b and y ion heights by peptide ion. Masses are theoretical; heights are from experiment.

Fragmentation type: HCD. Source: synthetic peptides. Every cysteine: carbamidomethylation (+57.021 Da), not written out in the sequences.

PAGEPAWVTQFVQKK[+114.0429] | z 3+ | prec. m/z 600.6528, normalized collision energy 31
> 709.330,100 [b7]
> 355.161,74 [b4]
> 763.446,72 [y5]
> 523.251,67 [b6]
> 616.378,54 [y4]
> 992.552,47 [y7]
> 389.251,42 [y2]
> 808.399,34 [b8]
> 517.309,30 [y3]
> 891.505,28 [y6]
> 261.156,17 [y1]
> 169.097,14 [b2]
> 1037.505,11 [b10]
> 496.780,10 [y7²⁺]
> 723.399,10 [y11²⁺]
> 1091.621,7 [y8]
> 909.446,6 [b9]
> 226.119,5 [b3]
> 452.214,4 [b5]
> 382.227,3 [y5²⁺]
> 639.354,3 [y9²⁺]
> 1184.573,3 [b11]
> 308.692,2 [y4²⁺]
> 546.314,2 [y8²⁺]
> 787.920,2 [y12²⁺]
> 816.431,2 [y13²⁺]
> 851.949,1 [y14²⁺]
> 1277.700,1 [y9]

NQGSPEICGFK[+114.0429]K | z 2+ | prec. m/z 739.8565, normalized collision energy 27
> 1092.551,100 [y8]
> 1236.604,52 [y10]
> 243.109,38 [b2]
> 387.162,30 [b4]
> 753.371,22 [y5]
> 1179.583,19 [y9]
> 546.779,14 [y8²⁺]
> 300.130,13 [b3]
> 593.341,11 [y4]
> 682.835,11 [y11²⁺]
> 866.455,10 [y6]
> 147.113,7 [y1]
> 389.251,6 [y2]
> 498.253,6 [y7²⁺]
> 726.342,6 [b7]
> 995.498,6 [y7]
> 590.295,5 [y9²⁺]
> 536.319,4 [y3]
> 618.806,3 [y10²⁺]

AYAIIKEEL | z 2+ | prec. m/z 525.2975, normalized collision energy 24
> 815.487,100 [y7]
> 235.108,58 [b2]
> 631.366,57 [y5]
> 306.145,42 [b3]
> 744.450,42 [y6]
> 132.102,23 [y1]
> 518.282,19 [y4]
> 918.493,15 [b8]
> 419.229,11 [b4]
> 489.779,7 [y8²⁺]
> 789.451,7 [b7]
> 390.187,3 [y3]
> 408.247,3 [y7²⁺]

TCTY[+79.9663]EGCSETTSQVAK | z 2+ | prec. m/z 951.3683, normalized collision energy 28
> 1167.531,100 [y11]
> 1296.574,57 [y12]
> 950.479,42 [y9]
> 262.086,38 [b2]
> 1640.651,34 [y14]
> 218.150,30 [y2]
> 734.404,30 [y7]
> 1539.603,27 [y13]
> 532.309,26 [y5]
> 606.163,23 [b4]
> 633.357,20 [y6]
> 863.447,20 [y8]
> 317.218,19 [y3]
> 1110.510,18 [y10]
> 735.206,17 [b5]
> 363.133,16 [b3]
> 820.829,15 [y14²⁺]
> 900.844,11 [y15²⁺]
> 147.113,9 [y1]
> 445.277,9 [y4]

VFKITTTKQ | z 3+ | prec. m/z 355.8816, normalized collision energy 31
> 691.398,100 [y6]
> 147.076,89 [y1]
> 578.314,87 [y5]
> 275.171,75 [y2]
> 376.219,51 [y3]
> 477.267,41 [y4]
> 410.250,38 [y7²⁺]
> 483.785,23 [y8²⁺]
> 819.493,8 [y7]
> 247.144,7 [b2]
> 488.323,6 [b4]

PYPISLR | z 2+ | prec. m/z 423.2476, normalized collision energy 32
> 585.372,100 [y5]
> 375.235,14 [y3]
> 293.190,13 [y5²⁺]
> 175.119,12 [y1]
> 488.319,12 [y4]
> 748.435,10 [y6]
> 261.123,7 [b2]
> 288.203,1 [y2]

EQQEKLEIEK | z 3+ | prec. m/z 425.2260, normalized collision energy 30
> 147.113,100 [y1]
> 518.282,81 [y4]
> 389.239,75 [y3]
> 631.366,65 [y5]
> 276.155,56 [y2]
> 380.234,44 [y6²⁺]
> 258.108,21 [b2]
> 444.755,15 [y7²⁺]
> 759.461,15 [y6]
> 508.785,12 [y8²⁺]
> 316.187,10 [y5²⁺]
> 885.431,2 [b7]
> 888.504,2 [y7]

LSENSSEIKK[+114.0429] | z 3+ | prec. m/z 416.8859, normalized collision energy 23
> 568.283,100 [y9²⁺]
> 201.123,32 [b2]
> 805.441,25 [y6]
> 524.767,22 [y8²⁺]
> 718.409,20 [y5]
> 502.335,17 [y3]
> 919.484,17 [y7]
> 389.251,16 [y2]
> 460.246,14 [y7²⁺]
> 631.377,14 [y4]
> 261.156,13 [y1]
> 403.224,7 [y6²⁺]
> 444.209,7 [b4]
> 531.241,7 [b5]
> 747.316,6 [b7]
> 251.671,4 [y3²⁺]
> 359.708,3 [y5²⁺]

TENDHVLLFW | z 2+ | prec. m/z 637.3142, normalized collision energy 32
> 205.097,100 [y1]
> 809.379,81 [b7]
> 922.463,77 [b8]
> 352.166,62 [y2]
> 696.295,59 [b6]
> 597.226,32 [b5]
> 1069.531,25 [b9]
> 231.098,5 [b2]
> 405.193,4 [b7²⁺]
> 348.651,3 [b6²⁺]
> 465.250,3 [y3]
> 460.167,2 [b4]
> 461.735,2 [b8²⁺]
> 578.334,2 [y4]
> 1043.531,2 [y8]